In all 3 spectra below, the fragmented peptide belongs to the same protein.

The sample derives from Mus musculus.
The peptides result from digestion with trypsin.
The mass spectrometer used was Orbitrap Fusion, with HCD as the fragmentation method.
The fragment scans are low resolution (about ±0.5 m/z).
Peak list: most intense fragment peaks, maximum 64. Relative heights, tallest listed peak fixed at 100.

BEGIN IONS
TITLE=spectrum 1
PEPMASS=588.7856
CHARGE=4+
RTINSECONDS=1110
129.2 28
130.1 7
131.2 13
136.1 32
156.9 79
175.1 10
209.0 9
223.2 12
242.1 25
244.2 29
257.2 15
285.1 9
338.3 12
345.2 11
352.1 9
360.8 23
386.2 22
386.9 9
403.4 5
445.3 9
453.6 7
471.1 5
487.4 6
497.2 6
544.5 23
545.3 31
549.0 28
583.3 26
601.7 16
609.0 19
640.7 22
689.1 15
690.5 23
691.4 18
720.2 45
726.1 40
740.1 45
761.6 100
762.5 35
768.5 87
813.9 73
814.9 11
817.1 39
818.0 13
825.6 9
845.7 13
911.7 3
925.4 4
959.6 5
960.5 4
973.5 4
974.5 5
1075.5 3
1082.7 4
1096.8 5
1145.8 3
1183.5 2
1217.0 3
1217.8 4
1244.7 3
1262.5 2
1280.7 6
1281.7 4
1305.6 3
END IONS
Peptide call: RSAAYNGPPASPSHETGAFAHAR
Est. probability: 0.99
Peak labels: 129.2 a1, 136.1 immonium Y, 156.9 y1-H2O, 175.1 y1, 244.2 b2, 360.8 b7^2, 386.2 b4, 545.3 y16^3, 549.0 y10^2 or b5, 583.3 y5-H2O or y11-H2O^2, 640.7 y12^2, 720.2 b7 or y14^2, 761.6 b15^2, 768.5 y15^2, 817.1 y16^2, 845.7 y17^2, 959.6 y9, 960.5 y9+i, 1183.5 y11, 1262.5 y12-H2O, 1280.7 y12, 1281.7 y12+i

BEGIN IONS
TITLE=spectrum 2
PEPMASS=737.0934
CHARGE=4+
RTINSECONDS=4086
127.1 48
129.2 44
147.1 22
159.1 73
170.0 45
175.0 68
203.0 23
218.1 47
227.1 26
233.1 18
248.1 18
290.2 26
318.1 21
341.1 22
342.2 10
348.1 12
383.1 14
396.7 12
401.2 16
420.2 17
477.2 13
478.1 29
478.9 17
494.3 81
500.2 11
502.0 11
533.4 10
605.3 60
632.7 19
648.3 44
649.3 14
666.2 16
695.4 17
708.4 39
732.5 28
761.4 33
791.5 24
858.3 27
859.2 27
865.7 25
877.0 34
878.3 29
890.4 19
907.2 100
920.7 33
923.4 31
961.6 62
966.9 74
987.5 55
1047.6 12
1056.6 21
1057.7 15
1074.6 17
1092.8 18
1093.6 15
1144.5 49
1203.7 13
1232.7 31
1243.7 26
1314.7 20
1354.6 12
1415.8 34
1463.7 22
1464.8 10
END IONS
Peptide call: WMNVGHEEEELKPYSEPELDLSDAK
Est. probability: 0.99
Peak labels: 129.2 y1-H2O, 147.1 y1, 159.1 immonium W, 218.1 y2, 290.2 a2, 318.1 b2, 420.2 y4, 494.3 y9^2, 533.4 y5, 648.3 y6, 649.3 y6+i, 732.5 y13^2, 761.4 y7, 877.0 y23^3, 890.4 y8, 920.7 y24^3, 987.5 y9, 1203.7 y11, 1314.7 y23^2, 1354.6 b11, 1463.7 y13, 1464.8 y13+i

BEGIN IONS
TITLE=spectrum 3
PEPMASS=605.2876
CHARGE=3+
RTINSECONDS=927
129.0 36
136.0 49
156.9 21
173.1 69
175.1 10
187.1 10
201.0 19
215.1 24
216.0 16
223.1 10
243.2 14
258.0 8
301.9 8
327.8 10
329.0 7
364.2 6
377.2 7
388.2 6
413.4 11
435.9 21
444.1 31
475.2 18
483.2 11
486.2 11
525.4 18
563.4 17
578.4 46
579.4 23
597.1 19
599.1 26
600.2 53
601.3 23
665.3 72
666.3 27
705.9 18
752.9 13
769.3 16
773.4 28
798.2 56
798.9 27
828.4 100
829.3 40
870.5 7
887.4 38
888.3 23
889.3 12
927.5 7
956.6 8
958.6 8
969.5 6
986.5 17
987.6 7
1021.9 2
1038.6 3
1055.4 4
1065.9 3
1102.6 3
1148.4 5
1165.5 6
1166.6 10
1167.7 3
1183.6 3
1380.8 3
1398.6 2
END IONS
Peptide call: KSTASPSNNVYSGGSMAR
Est. probability: 0.99
Peak labels: 136.0 immonium Y, 175.1 y1, 377.2 y3, 388.2 b4, 444.1 b9^2, 475.2 b5, 578.4 y6 or y11^2, 665.3 y7, 666.3 y7+i, 773.4 b8, 828.4 y8, 829.3 y8+i, 887.4 b9, 888.3 b9+i, 927.5 y9, 969.5 b10-NH3, 986.5 b10, 987.6 b10+i

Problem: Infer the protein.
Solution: Serine/threonine-protein kinase MARK1 (Mark1, Q8VHJ5).

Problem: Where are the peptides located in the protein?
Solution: WMNVGHEEEELKPYSEPELDLSDAK (310-334), KSTASPSNNVYSGGSMAR (484-501), RSAAYNGPPASPSHETGAFAHAR (623-645).

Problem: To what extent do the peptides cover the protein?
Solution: Sequence coverage is 8% (66 of 795 residues).